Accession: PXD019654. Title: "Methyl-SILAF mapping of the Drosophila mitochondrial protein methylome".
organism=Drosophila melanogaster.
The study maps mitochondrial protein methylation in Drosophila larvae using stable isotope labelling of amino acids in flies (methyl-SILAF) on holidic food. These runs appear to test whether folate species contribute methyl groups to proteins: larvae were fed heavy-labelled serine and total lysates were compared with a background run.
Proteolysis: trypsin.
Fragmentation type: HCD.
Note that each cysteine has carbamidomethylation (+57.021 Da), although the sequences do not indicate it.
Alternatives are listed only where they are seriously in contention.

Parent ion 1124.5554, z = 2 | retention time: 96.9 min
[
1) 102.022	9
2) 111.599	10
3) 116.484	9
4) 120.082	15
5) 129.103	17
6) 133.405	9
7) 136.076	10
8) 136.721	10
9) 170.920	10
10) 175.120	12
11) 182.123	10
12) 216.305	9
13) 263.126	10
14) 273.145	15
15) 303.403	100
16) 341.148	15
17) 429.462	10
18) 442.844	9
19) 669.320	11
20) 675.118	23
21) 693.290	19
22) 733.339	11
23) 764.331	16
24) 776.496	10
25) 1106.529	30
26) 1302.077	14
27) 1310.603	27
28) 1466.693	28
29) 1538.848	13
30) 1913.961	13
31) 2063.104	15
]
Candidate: LTNPNEIGVGFKDVAGCEEAK (fairly confident)
Elemental formula: C96H154N26O34S
Calculated mass: 2247.0841 Da
Mass error: +5.4 ppm
Explained intensity: 34%
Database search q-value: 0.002
From protein: AFG3 like matrix AAA peptidase subunit 2, isoform A (Afg3l2, Q8T4G5)
Peak assignments:
[
1) 102.022	9 [unassigned]
2) 111.599	10 [unassigned]
3) 116.484	9 [unassigned]
4) 120.082	15 [F immonium]
5) 129.103	17 [y1-H2O]
6) 133.405	9 [unassigned]
7) 136.076	10 [unassigned]
8) 136.721	10 [unassigned]
9) 170.920	10 [unassigned]
10) 175.120	12 [unassigned]
11) 182.123	10 [unassigned]
12) 216.305	9 [unassigned]
13) 263.126	10 [unassigned]
14) 273.145	15 [unassigned]
15) 303.403	100 [unassigned]
16) 341.148	15 [internal PNE]
17) 429.462	10 [unassigned]
18) 442.844	9 [unassigned]
19) 669.320	11 [b6]
20) 675.118	23 [unassigned]
21) 693.290	19 [y6]
22) 733.339	11 [unassigned]
23) 764.331	16 [y7]
24) 776.496	10 [unassigned]
25) 1106.529	30 [y10]
26) 1302.077	14 [unassigned]
27) 1310.603	27 [y12]
28) 1466.693	28 [y14]
29) 1538.848	13 [unassigned]
30) 1913.961	13 [unassigned]
31) 2063.104	15 [unassigned]
]